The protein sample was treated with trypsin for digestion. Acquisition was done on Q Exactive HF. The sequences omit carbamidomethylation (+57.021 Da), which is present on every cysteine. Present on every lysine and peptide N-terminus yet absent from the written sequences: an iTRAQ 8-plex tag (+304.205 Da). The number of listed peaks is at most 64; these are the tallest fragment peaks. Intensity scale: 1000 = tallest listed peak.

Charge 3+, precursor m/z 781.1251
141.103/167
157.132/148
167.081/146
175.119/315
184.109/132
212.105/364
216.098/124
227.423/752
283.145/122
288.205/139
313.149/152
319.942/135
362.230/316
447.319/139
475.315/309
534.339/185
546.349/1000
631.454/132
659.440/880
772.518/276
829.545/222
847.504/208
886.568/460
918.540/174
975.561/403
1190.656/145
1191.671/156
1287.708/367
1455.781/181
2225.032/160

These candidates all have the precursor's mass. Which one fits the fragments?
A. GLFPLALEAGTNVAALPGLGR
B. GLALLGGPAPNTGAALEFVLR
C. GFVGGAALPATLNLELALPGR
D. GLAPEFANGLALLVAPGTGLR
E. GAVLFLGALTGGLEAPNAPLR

GLALLGGPAPNTGAALEFVLR, listed as B. Number of matched b and y ions: 3 for A, 16 for B, 2 for C, 6 for D and 3 for E.

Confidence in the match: 99%
Assignments: 175.119 y1 | 184.109 internal PN-28 | 212.105 internal PN | 216.098 internal NT | 288.205 y2 | 313.149 internal PNT | 362.230 b1 | 447.319 a2 | 475.315 b2 | 534.339 y4 | 546.349 b3 | 659.440 b4 | 772.518 b5 | 829.545 b6 | 847.504 y7 | 886.568 b7 | 918.540 y8 | 975.561 y9 | 1190.656 y11 | 1287.708 y12 | 1455.781 y14